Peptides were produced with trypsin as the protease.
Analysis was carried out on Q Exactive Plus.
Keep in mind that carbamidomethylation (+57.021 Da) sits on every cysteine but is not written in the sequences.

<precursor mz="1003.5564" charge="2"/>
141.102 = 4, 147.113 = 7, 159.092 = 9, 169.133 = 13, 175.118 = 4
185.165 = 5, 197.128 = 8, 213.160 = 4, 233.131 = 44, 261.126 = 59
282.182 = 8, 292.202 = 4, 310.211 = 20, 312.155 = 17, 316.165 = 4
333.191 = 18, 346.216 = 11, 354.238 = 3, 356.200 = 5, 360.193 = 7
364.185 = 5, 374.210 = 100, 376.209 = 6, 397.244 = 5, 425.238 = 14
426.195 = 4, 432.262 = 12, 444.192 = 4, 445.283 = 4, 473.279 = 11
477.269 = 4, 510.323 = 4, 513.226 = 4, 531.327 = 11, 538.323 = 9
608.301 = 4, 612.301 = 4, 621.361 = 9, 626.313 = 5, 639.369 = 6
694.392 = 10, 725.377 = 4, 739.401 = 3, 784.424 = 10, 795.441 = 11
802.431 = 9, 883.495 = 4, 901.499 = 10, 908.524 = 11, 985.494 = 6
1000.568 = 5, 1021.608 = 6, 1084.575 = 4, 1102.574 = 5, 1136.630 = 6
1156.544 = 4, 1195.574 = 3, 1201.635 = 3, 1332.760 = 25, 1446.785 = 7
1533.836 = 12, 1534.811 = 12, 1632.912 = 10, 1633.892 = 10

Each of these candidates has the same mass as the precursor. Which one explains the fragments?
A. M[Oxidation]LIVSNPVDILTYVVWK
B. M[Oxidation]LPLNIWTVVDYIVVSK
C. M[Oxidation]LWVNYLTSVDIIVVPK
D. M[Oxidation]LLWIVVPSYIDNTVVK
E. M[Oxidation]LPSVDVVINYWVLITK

Select A (M[Oxidation]LIVSNPVDILTYVVWK). A count of matched b and y ions gives 17 for A, 4 for B, 2 for C, 5 for D and 3 for E.

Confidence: almost certain, 99%
Marked peaks: y1+ 147.113 | y2+ 333.191 | y3+ 432.262 | y4+ 531.327 | y5+ 694.392 | y6+ 795.441 | y7+ 908.524 | y8+ 1021.608 | y9+ 1136.630 | y11+ 1332.760 | y12+ 1446.785 | y13+ 1533.836 | y14+ 1632.912 | b2+ 261.126 | b3+ 374.210 | b4+ 473.279 | b9+ 985.494 | y2-NH3+ 316.165 | b2-CH4SO+ 197.128 | b3-CH4SO+ 310.211 | b3-H2O+ 356.200 | a2+ 233.131 | a3+ 346.216 | a4+ 445.283 | int IV-CO 185.165 | int IV 213.160 | int PVD 312.155 | int TYV 364.185 | int PVDI 425.238 | int NPVD 426.195 | int LTYV 477.269 | int PVDIL 538.323 | int PVDILT 639.369 | immonium W 159.092